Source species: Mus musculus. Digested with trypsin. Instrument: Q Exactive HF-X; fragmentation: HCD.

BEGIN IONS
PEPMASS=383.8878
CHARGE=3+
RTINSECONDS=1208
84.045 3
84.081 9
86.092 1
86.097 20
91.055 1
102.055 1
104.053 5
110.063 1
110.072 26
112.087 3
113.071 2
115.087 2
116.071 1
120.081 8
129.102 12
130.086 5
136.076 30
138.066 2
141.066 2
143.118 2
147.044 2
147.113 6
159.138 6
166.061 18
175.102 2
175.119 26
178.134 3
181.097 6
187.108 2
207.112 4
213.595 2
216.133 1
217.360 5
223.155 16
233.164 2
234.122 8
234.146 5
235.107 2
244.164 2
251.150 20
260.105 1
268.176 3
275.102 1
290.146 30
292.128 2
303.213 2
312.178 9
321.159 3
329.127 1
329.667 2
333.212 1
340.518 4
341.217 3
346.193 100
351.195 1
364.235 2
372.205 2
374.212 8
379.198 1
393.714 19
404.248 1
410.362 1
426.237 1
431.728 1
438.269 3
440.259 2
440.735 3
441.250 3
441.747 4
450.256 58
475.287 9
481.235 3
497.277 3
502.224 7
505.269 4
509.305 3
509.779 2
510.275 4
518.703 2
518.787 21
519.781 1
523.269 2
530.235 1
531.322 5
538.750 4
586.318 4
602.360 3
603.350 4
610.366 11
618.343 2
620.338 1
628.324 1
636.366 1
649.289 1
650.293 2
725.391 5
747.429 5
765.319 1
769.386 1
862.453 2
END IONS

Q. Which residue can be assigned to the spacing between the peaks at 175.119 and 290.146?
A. A gap of 115.027 fits aspartate (D), residue mass 115.027.

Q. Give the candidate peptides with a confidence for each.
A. {"IHIKRPDDR": "99%"}

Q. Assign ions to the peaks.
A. {"y8³⁺": 346.193, "y7²⁺": 450.256, "y2": 290.146, "immonium H": 110.072, "y1": 175.119, "y8²⁺": 518.787, "b2": 251.150, "immonium L/I": 86.097, "y6²⁺": 393.714, "a2": 223.155, "immonium K-NH3": 84.081, "y4": 502.224, "y7-NH3²⁺": 441.747, "y8-NH3²⁺": 510.275, "immonium R-NH3": 112.087, "y7-H2O²⁺": 441.250, "y5²⁺": 329.667, "y8-H2O²⁺": 509.779, "b3": 364.235}